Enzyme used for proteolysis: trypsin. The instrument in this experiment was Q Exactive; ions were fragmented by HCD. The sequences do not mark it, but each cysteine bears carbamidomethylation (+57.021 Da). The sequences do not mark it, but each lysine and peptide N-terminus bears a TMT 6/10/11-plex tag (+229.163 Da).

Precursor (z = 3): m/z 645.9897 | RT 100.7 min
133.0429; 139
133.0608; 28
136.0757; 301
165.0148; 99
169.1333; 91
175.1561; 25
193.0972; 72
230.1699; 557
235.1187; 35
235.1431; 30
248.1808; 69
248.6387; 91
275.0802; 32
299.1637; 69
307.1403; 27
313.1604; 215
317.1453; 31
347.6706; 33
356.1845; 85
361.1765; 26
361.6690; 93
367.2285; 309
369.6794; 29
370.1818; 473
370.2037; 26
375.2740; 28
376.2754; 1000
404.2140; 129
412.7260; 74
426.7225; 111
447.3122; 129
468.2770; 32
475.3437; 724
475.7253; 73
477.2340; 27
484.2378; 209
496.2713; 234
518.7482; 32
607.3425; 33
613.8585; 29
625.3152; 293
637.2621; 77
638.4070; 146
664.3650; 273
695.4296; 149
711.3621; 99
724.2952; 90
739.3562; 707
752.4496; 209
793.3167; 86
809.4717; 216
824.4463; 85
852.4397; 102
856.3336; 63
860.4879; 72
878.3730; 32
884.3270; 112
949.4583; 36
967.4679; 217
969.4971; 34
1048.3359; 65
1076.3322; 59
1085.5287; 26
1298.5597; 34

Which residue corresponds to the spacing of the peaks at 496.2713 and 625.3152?
Measured gap 129.0439 versus residue mass 129.0426: a match to glutamine (Q) with deamidation.

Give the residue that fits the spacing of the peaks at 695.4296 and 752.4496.
Between the peaks lies a gap of 57.0200, matching glycine (G), for which the residue mass is 57.0215.

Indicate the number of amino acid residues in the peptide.
13 amino acid residues.

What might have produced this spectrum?
HEQ[+0.9840]NIDCGGGYVK
How sure: confident

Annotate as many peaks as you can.
* 376.2754 = y(1)
* 475.3437 = y(2)
* 638.4070 = y(3)
* 695.4296 = y(4)
* 752.4496 = y(5)
* 809.4717 = y(6)
* 969.4971 = y(7)
* 367.2285 = b(1)
* 496.2713 = b(2)
* 248.6387 = b(2)^2+
* 625.3152 = b(3)
* 313.1604 = b(3)^2+
* 739.3562 = b(4)
* 370.1818 = b(4)^2+
* 852.4397 = b(5)
* 426.7225 = b(5)^2+
* 967.4679 = b(6)
* 484.2378 = b(6)^2+
* 1298.5597 = b(10)
* 361.1765 = b(4)-H2O^2+
* 361.6690 = b(4)-NH3^2+
* 949.4583 = b(6)-H2O
* 475.7253 = b(6)-NH3^2+
* 468.2770 = a(2)
* 711.3621 = a(4)
* 824.4463 = a(5)
* 275.0802 = internal CGG
* 133.0429 = C(cam) immonium
* 136.0757 = Y immonium
* 230.1699 = tag ion

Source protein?
Calreticulin (CALR, P27797), residues 99 to 111.

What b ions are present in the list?
b1, b2, b3, b4, b5, b6 and b10.